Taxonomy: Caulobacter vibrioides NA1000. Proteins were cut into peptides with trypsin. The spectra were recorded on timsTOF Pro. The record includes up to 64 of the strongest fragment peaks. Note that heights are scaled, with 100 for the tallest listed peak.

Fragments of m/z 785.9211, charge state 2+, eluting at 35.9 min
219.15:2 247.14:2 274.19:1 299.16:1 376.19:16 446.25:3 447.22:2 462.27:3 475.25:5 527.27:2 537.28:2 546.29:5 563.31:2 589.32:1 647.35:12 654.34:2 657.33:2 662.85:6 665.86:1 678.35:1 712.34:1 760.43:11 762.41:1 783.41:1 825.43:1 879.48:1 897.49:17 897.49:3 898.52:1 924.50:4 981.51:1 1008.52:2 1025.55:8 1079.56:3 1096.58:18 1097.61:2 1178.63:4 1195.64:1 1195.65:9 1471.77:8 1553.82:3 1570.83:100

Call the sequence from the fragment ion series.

The 2+ precursor ion, m/z 785.9211, has neutral mass 1569.828 Da.

Reading from the C-terminal end, the y series starts at water plus a proton (19.018):
y2 274.19: +255.17 = a gap that fits R + V (order open)
y4 462.27: +188.08 = a gap that fits G + M, or S + T (order open)
y6 647.35: +185.08 = a gap that fits A + N, or G + Q (order open)
y7 760.43: +113.08 = L/I
y8 897.49: +137.06 = H
y9 1025.55: +128.06 = Q
y10 1096.58: +71.03 = A
y11 1195.65: +99.07 = V
y13 1471.77: +276.12 = a gap that fits E + F (order open)
Subtract the last y ion from the whole peptide (MH+): 99.06 = V

Reading from the N-terminal end, the b series starts at a proton (1.007):
b2 247.14: +246.13 = a gap that fits F + V (order open)
b3 376.19: +129.05 = E
b4 475.25: +99.06 = V
b5 546.29: +71.04 = A
b 924.50: +378.21 = a gap, not read here
b 981.51: +57.01 = G

From b 247.14, y 1471.77 and the neutral mass: 147.07 = F
From b 981.51, y 462.27 and the neutral mass: 128.06 = Q

Together the steps give VFEVAQHLGQ<188.08><255.17>, with each open stretch written as its mass. Leu and Ile weigh the same, so both are written L.

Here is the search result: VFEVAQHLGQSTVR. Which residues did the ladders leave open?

ST weighs 188.080, for the gap of 188.08.
VR weighs 255.170, for the gap of 255.17.
Total: 1569.826 Da calculated, 1569.828 Da from the precursor.

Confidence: very strong
Fragment assignments: 219.15: a2, 247.14: b2, 274.19: y2, 376.19: b3, 447.22: FEVA internal, 462.27: y4, 475.25: b4, 546.29: b5, 589.32: y11-H2O++, 647.35: y6, 654.34: y12-NH3++, 657.33: b6-NH3, 662.85: y12++, 760.43: y7, 879.48: y8-H2O, 897.49: y8, 924.50: b8, 981.51: b9, 1008.52: y9-NH3, 1025.55: y9, 1079.56: y10-NH3, 1096.58: y10, 1178.63: y11-NH3, 1195.65: y11, 1471.77: y13, 1570.83: parent